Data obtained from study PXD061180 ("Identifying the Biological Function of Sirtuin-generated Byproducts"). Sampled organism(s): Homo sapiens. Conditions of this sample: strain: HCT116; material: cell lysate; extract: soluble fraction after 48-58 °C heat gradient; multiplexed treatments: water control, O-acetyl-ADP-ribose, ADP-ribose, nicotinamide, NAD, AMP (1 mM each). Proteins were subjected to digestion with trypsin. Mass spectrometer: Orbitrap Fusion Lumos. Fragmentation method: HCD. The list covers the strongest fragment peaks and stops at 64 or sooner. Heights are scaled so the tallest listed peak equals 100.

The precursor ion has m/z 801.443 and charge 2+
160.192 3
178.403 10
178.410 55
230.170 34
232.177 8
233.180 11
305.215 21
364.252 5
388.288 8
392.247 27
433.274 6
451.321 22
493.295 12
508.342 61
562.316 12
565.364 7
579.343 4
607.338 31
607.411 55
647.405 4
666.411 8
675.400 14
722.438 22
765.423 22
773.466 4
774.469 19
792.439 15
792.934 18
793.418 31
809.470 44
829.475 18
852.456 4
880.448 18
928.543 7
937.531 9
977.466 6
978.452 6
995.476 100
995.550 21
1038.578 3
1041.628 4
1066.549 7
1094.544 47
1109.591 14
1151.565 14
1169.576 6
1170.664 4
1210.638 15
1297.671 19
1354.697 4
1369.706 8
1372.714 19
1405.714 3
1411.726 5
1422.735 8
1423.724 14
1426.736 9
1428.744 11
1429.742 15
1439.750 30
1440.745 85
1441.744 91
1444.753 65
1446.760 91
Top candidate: (tmtpro)-STNWSDVGK(tmtpro) (firm)
Modifications: a TMTpro tag on the N-terminus and a TMTpro tag on K9
Calculated monoisotopic mass: 1600.8706 Da
Intensity explained: 47%
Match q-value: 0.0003
Protein match: Protein SGT1 homolog (SUGT1, Q9Y2Z0)
Protein positions: 341-349
Peptide ends: one end was not made by the enzyme
Order not fixed by the main ion series: none
Annotated peaks:
* 451.321 = y1
* 508.342 = y2
* 607.411 = y3
* 722.438 = y4
* 809.470 = y5
* 995.550 = y6
* 1109.591 = y7
* 1210.638 = y8
* 392.247 = b1
* 493.295 = b2
* 607.338 = b3
* 793.418 = b4
* 880.448 = b5
* 995.476 = b6
* 1094.544 = b7
* 1151.565 = b8
* 977.466 = b6-H2O
* 978.452 = b6-NH3
* 364.252 = a1
* 579.343 = a3
* 765.423 = a4
* 852.456 = a5
* 1066.549 = a7
* 792.439 = p-H2O^2+
* 792.934 = p-NH3^2+
* 305.215 = tag ion